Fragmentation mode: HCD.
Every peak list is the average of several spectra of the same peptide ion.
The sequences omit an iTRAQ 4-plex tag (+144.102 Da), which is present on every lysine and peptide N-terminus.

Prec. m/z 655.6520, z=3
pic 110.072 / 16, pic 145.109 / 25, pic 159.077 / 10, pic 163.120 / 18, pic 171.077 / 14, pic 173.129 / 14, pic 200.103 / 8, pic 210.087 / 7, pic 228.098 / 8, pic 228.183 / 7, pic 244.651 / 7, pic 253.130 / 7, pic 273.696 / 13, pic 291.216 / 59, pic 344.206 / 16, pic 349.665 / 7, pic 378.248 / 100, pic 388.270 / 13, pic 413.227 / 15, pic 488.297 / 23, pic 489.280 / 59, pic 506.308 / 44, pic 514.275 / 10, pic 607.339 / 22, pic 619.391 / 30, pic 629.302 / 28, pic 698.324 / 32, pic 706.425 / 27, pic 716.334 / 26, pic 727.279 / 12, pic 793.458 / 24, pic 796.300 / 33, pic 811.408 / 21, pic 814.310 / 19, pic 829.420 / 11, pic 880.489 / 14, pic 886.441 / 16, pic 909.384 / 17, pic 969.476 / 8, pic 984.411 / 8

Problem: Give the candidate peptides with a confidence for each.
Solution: AQS(ph)TDSLGTSSSLQSK (prob. 90%); else AQST(ph)DSLGTSSSLQSK (prob. 10%)

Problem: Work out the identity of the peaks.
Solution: intact tag (145.109); GT internal (159.077); y3-H2O^2 (244.651); y1 (291.216); b2 (344.206); y2 (378.248); b3-H3PO4 (413.227); y3-H2O (488.297); y3-NH3 (489.280); y3 (506.308); b4-H3PO4 (514.275); y4 (619.391); b5-H3PO4 (629.302); y5 (706.425); b6-H3PO4 (716.334); b5 (727.279); y6 (793.458); b6-H2O (796.300); b6 (814.310); b7-H3PO4 (829.420); y7 (880.489); b8-H3PO4 (886.441); b7-H2O (909.384); b8 (984.411)